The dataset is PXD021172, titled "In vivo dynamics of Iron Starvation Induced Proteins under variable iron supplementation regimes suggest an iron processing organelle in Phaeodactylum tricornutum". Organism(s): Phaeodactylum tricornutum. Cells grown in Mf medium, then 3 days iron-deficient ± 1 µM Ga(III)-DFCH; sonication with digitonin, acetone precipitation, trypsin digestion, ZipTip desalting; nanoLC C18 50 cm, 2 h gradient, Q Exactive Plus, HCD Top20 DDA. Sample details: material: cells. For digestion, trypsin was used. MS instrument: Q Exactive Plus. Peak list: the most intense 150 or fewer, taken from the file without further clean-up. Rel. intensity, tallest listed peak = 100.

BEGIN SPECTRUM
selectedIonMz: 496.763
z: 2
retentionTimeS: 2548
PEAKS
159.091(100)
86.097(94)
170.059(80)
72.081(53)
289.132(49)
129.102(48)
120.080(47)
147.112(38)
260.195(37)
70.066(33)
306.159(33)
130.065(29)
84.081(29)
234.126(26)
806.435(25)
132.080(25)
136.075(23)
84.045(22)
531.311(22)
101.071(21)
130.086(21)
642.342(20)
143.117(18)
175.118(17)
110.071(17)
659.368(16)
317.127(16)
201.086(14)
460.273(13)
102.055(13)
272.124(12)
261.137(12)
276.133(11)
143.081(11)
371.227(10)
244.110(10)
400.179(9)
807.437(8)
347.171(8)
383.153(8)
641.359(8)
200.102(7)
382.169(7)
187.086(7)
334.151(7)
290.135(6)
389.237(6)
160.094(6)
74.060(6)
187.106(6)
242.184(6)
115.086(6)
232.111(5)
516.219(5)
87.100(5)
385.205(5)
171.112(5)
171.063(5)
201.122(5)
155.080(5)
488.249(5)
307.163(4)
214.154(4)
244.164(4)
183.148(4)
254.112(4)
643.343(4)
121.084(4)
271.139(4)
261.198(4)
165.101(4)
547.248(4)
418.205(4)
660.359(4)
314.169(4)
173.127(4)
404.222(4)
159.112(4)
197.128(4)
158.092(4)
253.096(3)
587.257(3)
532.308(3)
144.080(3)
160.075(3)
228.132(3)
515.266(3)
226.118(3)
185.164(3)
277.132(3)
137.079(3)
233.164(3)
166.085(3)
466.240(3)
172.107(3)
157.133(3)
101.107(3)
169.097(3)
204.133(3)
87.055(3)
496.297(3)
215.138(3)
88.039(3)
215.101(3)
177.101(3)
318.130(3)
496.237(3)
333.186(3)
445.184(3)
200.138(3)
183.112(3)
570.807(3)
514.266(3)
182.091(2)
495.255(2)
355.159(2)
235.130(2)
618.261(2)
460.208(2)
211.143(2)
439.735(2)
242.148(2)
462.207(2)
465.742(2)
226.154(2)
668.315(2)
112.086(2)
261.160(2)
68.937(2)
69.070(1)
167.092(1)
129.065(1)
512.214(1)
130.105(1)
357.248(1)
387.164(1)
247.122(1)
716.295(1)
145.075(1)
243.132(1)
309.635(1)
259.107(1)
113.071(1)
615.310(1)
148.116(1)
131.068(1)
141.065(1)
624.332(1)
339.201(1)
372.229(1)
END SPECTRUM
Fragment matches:
147.112  y(1) +K
260.195  y(2) +L
389.237  y(3) +E
460.273  y(4) +A
531.311  y(5) +A
659.368  y(6) +Q
806.435  y(7) +F
334.151  b(2) +WF
462.207  b(3) +Q
129.102  y(1)-H2O
130.086  y(1)-NH3
242.184  y(2)-H2O
371.227  y(3)-H2O
641.359  y(6)-H2O
642.342  y(6)-NH3
445.184  b(3)-NH3
516.219  b(4)-NH3
587.257  b(5)-NH3
716.295  b(6)-NH3
306.159  a(2)
488.249  parent-NH3^2
254.112  AAE-H2O internal
271.139  QAA internal
272.124  AAE internal
314.169  AEL internal
347.171  FQA internal
385.205  AAEL internal
400.179  QAAE internal
418.205  FQAA internal
84.045  immonium E-H2O
84.081  immonium K-NH3
86.097  immonium L/I
101.071  immonium Q
101.107  immonium K
102.055  immonium E
120.080  immonium F
159.091  immonium W
87.100  immonium L/I 13C
121.084  immonium F 13C
130.105  y(1)-H2O 13C
148.116  y(1) 13C
160.094  immonium W 13C
261.198  y(2) 13C
307.163  a(2) 13C
372.229  y(3)-H2O 13C
643.343  y(6)-NH3 13C
807.437  y(7) 13C
Sequences that fit: {"WFQAAELK": "99%"}
PTMs: none; Monoisotopic mass: 991.5127 Da; Share of listed intensity explained: 51%; Bond coverage: 7 of 7; Protein match: Uncharacterized protein (PTTT1_LOCUS52891, A0A8J9XAA0); Position in protein: 39-46; Observed mass: 991.511 Da; Peptide ends: one end was not made by the enzyme; Residues whose order the peaks leave open: none